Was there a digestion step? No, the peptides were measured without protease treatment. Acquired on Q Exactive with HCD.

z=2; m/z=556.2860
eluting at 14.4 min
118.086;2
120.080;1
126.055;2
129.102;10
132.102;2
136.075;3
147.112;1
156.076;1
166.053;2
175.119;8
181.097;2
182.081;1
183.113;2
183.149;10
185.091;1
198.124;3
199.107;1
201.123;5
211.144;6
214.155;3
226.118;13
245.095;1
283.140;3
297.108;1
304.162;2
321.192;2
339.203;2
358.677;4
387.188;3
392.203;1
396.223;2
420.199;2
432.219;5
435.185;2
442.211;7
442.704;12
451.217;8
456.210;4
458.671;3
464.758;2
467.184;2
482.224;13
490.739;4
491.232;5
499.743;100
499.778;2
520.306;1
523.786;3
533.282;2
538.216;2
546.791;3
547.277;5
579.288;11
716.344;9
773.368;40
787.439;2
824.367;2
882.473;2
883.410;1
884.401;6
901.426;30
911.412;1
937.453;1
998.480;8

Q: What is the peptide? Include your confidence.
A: LPQGHFQER, 99%

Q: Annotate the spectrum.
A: 120.08 [imm F] | 175.12 [y1] | 183.15 [a2] | 198.12 [internal PQ-CO] | 211.14 [b2] | 226.12 [internal PQ] | 283.14 [internal PQG] | 304.16 [y2] | 321.19 [b3-H2O] | 339.20 [b3] | 358.68 [y5²⁺] | 387.19 [y6²⁺] | 396.22 [b4] | 420.20 [internal PQGH] | 432.22 [y3] | 442.21 [y7-H2O²⁺] | 442.70 [y7-NH3²⁺] | 451.22 [y7²⁺] | 490.74 [y8-H2O²⁺] | 491.23 [y8-NH3²⁺] | 499.74 [y8²⁺] | 533.28 [b5] | 547.28 [prec-H2O²⁺] | 579.29 [y4] | 716.34 [y5] | 773.37 [y6] | 883.41 [y7-H2O] | 884.40 [y7-NH3] | 901.43 [y7] | 937.45 [b8] | 998.48 [y8]

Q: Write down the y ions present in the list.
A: y1, y2, y3, y4, y5, y6, y7 and y8.

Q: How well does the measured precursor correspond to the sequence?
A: +0.4 ppm, based on a calculated m/z of 556.2858.

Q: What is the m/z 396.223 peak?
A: m/z 396.223 is assigned as b4, that is, the first 4 residues (LPQG), charge 1+.

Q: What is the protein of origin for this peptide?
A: Transcription termination factor 2 (TTF2, Q9UNY4), residues 308 to 316.